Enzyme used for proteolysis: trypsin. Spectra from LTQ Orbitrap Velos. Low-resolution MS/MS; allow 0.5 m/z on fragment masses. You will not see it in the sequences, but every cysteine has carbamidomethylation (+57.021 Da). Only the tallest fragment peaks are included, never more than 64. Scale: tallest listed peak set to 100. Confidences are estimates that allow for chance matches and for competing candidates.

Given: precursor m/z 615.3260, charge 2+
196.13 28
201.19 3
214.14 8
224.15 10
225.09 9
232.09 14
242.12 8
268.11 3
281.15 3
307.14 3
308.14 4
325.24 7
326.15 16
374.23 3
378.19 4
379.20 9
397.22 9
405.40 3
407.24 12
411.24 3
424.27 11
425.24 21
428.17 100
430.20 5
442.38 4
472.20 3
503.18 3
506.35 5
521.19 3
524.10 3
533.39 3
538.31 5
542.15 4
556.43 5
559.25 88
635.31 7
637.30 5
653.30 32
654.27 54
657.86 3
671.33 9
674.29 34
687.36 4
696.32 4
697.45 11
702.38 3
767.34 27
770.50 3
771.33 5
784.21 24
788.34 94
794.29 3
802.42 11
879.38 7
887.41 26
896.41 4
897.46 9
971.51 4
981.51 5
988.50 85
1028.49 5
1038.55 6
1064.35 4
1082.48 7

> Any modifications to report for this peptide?
No, none.

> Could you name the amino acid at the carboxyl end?
Arginine, written R.

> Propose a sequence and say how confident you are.
1. QITVNDMPVGR - confident, 99%

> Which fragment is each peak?
214.14  a2 or y2-H2O
224.15  b2-H2O
232.09  y2
242.12  b2
325.24  b3-H2O
326.15  b3-NH3
411.24  y4-NH3
424.27  b4-H2O
425.24  b4-NH3
428.17  y4
442.38  b4
538.31  b5-H2O
559.25  y5
653.30  b6-H2O
654.27  b6-NH3
671.33  b6
674.29  y6
771.33  y7-NH3
788.34  y7
802.42  b7
887.41  y8
971.51  y9-NH3
981.51  b9-NH3
988.50  y9
1038.55  b10-NH3

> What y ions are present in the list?
y2, y4, y5, y6, y7, y8 and y9.

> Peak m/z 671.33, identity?
The ion observed at m/z 671.33 is b6. It represents the first 6 residues (QITVND), charge 1+.